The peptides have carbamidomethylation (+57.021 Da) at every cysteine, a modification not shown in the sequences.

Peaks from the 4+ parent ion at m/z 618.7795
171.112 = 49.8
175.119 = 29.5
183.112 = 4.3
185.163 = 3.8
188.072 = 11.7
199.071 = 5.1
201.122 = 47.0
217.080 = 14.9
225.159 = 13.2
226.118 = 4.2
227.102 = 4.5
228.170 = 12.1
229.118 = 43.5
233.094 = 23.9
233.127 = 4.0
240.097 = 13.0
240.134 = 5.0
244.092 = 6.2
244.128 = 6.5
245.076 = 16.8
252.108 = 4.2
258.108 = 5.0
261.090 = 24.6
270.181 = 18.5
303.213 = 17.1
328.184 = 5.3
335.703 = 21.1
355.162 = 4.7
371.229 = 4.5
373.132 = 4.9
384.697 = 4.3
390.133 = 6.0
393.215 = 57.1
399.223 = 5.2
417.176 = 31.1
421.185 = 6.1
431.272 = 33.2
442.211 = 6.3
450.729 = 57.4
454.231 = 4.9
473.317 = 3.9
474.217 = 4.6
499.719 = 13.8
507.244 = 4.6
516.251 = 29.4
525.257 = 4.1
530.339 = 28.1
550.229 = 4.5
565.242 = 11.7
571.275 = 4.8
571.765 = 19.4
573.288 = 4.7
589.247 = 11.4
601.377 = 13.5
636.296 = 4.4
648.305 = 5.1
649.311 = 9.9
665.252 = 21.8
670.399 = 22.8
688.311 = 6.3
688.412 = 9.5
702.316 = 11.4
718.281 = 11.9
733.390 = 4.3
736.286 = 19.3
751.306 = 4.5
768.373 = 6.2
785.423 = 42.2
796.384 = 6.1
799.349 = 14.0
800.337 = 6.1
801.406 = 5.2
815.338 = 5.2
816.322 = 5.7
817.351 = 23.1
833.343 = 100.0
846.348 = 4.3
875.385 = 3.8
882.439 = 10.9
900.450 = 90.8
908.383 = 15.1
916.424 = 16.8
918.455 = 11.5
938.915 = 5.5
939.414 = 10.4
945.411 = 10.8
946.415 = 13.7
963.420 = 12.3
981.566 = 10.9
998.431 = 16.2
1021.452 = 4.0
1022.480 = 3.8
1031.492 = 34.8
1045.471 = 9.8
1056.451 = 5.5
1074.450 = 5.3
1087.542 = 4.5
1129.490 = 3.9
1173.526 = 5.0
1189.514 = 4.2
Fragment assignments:
- 171.112: b2
- 175.119: y1
- 199.071: internal-DT-H2O
- 201.122: internal-VE-CO
- 217.080: internal-DT
- 228.170: internal-VK
- 229.118: internal-VE
- 240.097: internal-EQ-H2O
- 244.128: internal-KD
- 245.076: internal-ED
- 258.108: internal-EQ
- 270.181: b3
- 303.213: y2
- 328.184: internal-VEV
- 335.703: y6-H3PO4^2+
- 371.229: a4
- 373.132: internal-DEQ
- 384.697: y6^2+
- 393.215: y7-H3PO4^2+
- 399.223: b4
- 431.272: y3
- 442.211: y7^2+
- 450.729: y8-H3PO4^2+
- 474.217: internal-KDTE
- 499.719: y8^2+
- 516.251: y9-H3PO4^2+
- 530.339: y4
- 565.242: y9^2+
- 601.377: y5
- 670.399: y6-H3PO4
- 702.316: y12-H3PO4^2+
- 751.306: y12^2+
- 768.373: y6
- 785.423: y7-H3PO4
- 817.351: y14-H3PO4^2+
- 900.450: y8-H3PO4
- 938.915: y16-H3PO4^2+
- 939.414: y16-H3PO4^2+ M+1
- 998.431: y8
- 1031.492: y9-H3PO4
- 1129.490: y9
Peptide matches:
- GLVEVKDTEDEQMDDS[Phospho]AVQKR (secure, 99%)
Mods: phosphorylation on S16
Chemical formula: C97H163N28O43PS
Share of listed intensity explained: 58%
Bond coverage: 13 of 20

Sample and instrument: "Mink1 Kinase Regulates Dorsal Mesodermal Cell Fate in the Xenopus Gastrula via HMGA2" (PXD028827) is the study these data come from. organism=Xenopus tropicalis. Uninjected control and mink1 CRISPR (crispant) embryos were collected at gastrula stages 10, 11.5 and 12 (stage 12 crispants split into phenotypic and normal-looking embryos) for proteomics to find mink1 targets, each sample analysed as an enriched fraction and its flow-through. Sample details: material: whole embryo lysate, soluble fraction; genotype: wild type; treatment: uninjected control; time: stage 12. Mass spectrometer: LTQ Orbitrap Elite.